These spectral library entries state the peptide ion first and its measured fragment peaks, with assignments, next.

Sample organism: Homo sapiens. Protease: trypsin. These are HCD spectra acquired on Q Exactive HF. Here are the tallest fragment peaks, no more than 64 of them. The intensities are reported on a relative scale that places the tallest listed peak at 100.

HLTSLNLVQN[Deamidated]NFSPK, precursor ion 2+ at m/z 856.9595
- Mz:120.081; rel:14.1; label:imm. F
- Mz:129.102; rel:24.0; label:y1-H2O
- Mz:130.065; rel:6.8
- Mz:130.086; rel:8.1; label:y1-NH3
- Mz:136.076; rel:13.2
- Mz:138.066; rel:5.2
- Mz:147.113; rel:10.9; label:y1
- Mz:159.092; rel:29.0
- Mz:160.042; rel:6.5
- Mz:175.119; rel:10.2
- Mz:176.020; rel:11.5
- Mz:178.053; rel:62.1
- Mz:178.134; rel:8.9
- Mz:194.030; rel:5.6
- Mz:197.128; rel:7.8
- Mz:210.025; rel:46.7
- Mz:212.021; rel:5.2
- Mz:212.041; rel:5.0
- Mz:223.155; rel:65.4; label:a2
- Mz:225.099; rel:5.6
- Mz:226.155; rel:9.5; label:y2-H2O
- Mz:244.166; rel:55.0; label:y2
- Mz:251.150; rel:100.0; label:b2
- Mz:251.165; rel:5.0
- Mz:260.041; rel:5.4
- Mz:262.057; rel:6.4
- Mz:290.161; rel:12.4
- Mz:296.197; rel:4.9
- Mz:304.006; rel:14.0
- Mz:331.198; rel:14.5; label:y3
- Mz:352.198; rel:10.2; label:b3
- Mz:385.245; rel:15.0
- Mz:421.220; rel:4.9; label:b4-H2O
- Mz:439.230; rel:4.8; label:b4
- Mz:447.255; rel:5.9
- Mz:460.288; rel:4.8
- Mz:478.267; rel:6.6; label:y4
- Mz:534.301; rel:5.4; label:b5-H2O
- Mz:539.758; rel:8.7
- Mz:552.315; rel:7.0; label:b5
- Mz:592.308; rel:22.5; label:y5
- Mz:660.406; rel:4.7
- Mz:666.358; rel:8.0; label:b6
- Mz:707.336; rel:16.0; label:y6
- Mz:751.452; rel:5.8
- Mz:757.344; rel:9.6
- Mz:779.442; rel:13.3; label:b7
- Mz:818.367; rel:6.9; label:y7-NH3
- Mz:828.418; rel:52.2
- Mz:835.398; rel:9.9; label:y7
- Mz:847.955; rel:13.8; label:p-H2O++
- Mz:878.508; rel:10.4; label:b8
- Mz:934.460; rel:11.8; label:y8
- Mz:1006.569; rel:5.7; label:b9
- Mz:1028.496; rel:18.3
- Mz:1047.540; rel:5.5; label:y9
- Mz:1090.586; rel:4.7
- Mz:1121.593; rel:5.4; label:b10
- Mz:1160.599; rel:5.3
- Mz:1161.586; rel:11.3; label:y10
- Mz:1361.702; rel:9.5; label:y12
- Mz:1444.731; rel:6.5; label:y13-H2O
- Mz:1461.762; rel:12.7
- Mz:1462.759; rel:30.1; label:y13
How sure: 0.90

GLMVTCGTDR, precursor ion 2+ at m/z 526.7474
- Mz:120.081; rel:29.7
- Mz:129.102; rel:90.4
- Mz:130.086; rel:24.9
- Mz:133.043; rel:25.0
- Mz:136.076; rel:40.8
- Mz:143.082; rel:9.4
- Mz:143.118; rel:34.4; label:a2
- Mz:147.113; rel:39.3
- Mz:160.043; rel:10.7
- Mz:171.077; rel:10.4
- Mz:171.113; rel:22.5; label:b2
- Mz:175.119; rel:52.7; label:y1
- Mz:178.053; rel:18.1
- Mz:183.113; rel:12.1
- Mz:183.149; rel:42.0
- Mz:189.087; rel:10.5
- Mz:199.180; rel:11.0
- Mz:201.123; rel:12.3
- Mz:203.121; rel:22.5
- Mz:210.025; rel:19.7
- Mz:211.144; rel:30.2
- Mz:215.139; rel:14.5
- Mz:217.082; rel:10.8
- Mz:234.145; rel:28.7
- Mz:236.041; rel:9.3
- Mz:237.135; rel:9.1
- Mz:244.166; rel:10.7
- Mz:257.132; rel:17.5
- Mz:279.187; rel:12.5
- Mz:282.181; rel:22.2
- Mz:284.161; rel:9.7
- Mz:291.047; rel:12.1
- Mz:298.176; rel:15.8
- Mz:300.033; rel:23.0
- Mz:302.153; rel:21.5; label:b3
- Mz:317.218; rel:10.3
- Mz:321.700; rel:8.9
- Mz:325.223; rel:9.1
- Mz:347.229; rel:28.4
- Mz:353.254; rel:9.6
- Mz:356.212; rel:9.1
- Mz:376.137; rel:13.6
- Mz:381.250; rel:14.3
- Mz:399.670; rel:11.0
- Mz:408.183; rel:38.5
- Mz:422.180; rel:19.0
- Mz:460.286; rel:39.1
- Mz:469.033; rel:9.3
- Mz:551.225; rel:18.1; label:y5
- Mz:557.366; rel:38.3
- Mz:559.356; rel:36.5
- Mz:566.797; rel:11.5
- Mz:644.398; rel:25.6
- Mz:652.272; rel:87.0; label:y6
- Mz:660.404; rel:100.0
- Mz:706.293; rel:13.7
- Mz:711.415; rel:9.2
- Mz:751.340; rel:45.8; label:y7
- Mz:757.421; rel:10.4
- Mz:804.428; rel:15.7
- Mz:815.358; rel:14.3
- Mz:843.353; rel:29.4
- Mz:882.381; rel:22.7; label:y8
- Mz:940.459; rel:44.9
How sure: 0.99